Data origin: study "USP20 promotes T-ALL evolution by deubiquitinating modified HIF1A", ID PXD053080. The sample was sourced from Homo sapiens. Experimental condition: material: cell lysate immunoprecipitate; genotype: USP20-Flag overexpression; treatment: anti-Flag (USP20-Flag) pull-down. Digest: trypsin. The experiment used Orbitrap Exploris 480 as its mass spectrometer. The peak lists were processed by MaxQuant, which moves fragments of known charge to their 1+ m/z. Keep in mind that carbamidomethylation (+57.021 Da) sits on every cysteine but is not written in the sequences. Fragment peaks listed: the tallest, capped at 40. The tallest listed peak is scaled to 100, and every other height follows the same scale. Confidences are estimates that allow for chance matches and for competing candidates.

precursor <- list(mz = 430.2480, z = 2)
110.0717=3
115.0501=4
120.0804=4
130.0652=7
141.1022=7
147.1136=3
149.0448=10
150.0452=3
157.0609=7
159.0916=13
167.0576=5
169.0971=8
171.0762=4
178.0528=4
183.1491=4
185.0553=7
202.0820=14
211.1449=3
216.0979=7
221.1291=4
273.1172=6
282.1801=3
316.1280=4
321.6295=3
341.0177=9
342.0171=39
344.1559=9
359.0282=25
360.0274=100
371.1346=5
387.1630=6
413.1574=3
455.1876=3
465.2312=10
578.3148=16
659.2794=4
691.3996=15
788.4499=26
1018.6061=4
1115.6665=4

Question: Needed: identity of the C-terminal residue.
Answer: Lysine, i.e. K.

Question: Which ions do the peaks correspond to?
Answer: {"788.45": "y8", "578.31": "y6", "691.40": "y7", "465.23": "y5", "169.10": "b2", "141.10": "a2", "282.18": "b3", "147.11": "y1"}

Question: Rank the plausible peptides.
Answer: APLLGSSSK, probability 99%

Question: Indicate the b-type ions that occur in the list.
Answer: b2 and b3.